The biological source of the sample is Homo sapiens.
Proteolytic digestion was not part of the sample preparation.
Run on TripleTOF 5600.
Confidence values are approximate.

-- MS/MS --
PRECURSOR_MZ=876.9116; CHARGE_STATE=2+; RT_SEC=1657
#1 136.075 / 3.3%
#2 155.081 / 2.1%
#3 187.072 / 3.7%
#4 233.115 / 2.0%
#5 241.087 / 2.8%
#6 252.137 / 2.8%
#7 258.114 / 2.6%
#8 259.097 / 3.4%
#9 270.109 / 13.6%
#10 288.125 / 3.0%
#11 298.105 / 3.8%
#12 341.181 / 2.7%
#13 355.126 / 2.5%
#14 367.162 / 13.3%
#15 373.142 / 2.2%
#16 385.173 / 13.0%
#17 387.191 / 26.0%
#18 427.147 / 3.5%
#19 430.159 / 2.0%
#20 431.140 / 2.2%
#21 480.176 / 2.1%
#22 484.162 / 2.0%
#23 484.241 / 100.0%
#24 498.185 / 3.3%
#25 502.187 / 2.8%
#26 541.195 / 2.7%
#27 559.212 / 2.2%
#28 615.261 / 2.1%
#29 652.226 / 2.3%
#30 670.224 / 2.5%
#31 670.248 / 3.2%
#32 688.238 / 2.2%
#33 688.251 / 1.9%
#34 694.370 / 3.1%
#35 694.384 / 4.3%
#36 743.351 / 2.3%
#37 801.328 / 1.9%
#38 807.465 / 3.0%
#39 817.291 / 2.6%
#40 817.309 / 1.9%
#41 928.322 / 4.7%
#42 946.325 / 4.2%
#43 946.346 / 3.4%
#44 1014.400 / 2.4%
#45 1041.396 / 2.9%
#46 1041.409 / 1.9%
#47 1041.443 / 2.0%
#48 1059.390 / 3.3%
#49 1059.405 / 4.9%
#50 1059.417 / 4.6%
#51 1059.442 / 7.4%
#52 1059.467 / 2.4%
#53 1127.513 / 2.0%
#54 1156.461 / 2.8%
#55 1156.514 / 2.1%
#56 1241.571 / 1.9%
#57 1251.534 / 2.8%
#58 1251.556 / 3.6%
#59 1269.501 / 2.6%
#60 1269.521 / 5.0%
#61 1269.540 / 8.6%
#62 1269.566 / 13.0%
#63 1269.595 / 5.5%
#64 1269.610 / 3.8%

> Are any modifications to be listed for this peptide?
No modification to report.

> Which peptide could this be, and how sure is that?
EEGEAGDEELPLPPGDV
Estimated probability: 90%
Next best: none

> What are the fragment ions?
- 155.081: PG internal
- 187.072: EG internal
- 233.115: y2
- 241.087: b2-H2O
- 252.137: PPG internal
- 258.114: GEA internal
- 259.097: b2
- 270.109: PGD internal
- 288.125: a3
- 298.105: b3-H2O
- 367.162: PPGD internal
- 373.142: EAGD internal
- 387.191: y4
- 427.147: b4-H2O
- 431.140: GDEE internal
- 484.241: y5
- 498.185: b5-H2O
- 670.224: b7-H2O
- 688.238: b7
- 694.384: y7
- 807.465: y8
- 817.291: b8
- 928.322: b9-H2O
- 946.325: b9
- 1041.396: b10-H2O
- 1059.417: b10
- 1156.461: b11
- 1241.571: a12
- 1251.534: b12-H2O
- 1269.540: b12

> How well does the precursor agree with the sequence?
The theoretical m/z is 876.8942, which gives an error of +19.9 ppm.